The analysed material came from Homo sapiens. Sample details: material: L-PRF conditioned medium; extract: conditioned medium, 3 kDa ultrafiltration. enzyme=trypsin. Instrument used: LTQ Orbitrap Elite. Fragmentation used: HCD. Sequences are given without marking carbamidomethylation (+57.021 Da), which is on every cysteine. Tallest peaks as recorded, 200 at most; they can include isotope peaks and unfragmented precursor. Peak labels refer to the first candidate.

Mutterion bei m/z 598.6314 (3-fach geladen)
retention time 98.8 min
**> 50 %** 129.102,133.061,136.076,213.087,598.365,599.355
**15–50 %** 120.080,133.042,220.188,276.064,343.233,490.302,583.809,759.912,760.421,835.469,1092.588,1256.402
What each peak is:
120.08	F immonium
129.10	y1-H2O
133.04	C(cam) immonium
276.06	b2
343.23	y3
490.30	y4
759.91	y13++
760.42	y13++ isotope
835.47	y7
Sequence: DCPDLTKEPFTFPVK (0.90)
Elemental formula: C82H124N18O25S | Share of listed intensity explained: 40% | Cleavages seen: 4 of 14 | From protein: Ester hydrolase C11orf54 (C11orf54, Q9H0W9) | Protein positions: 37-51 | Organism: Homo sapiens | Measured neutral mass: 1792.872 Da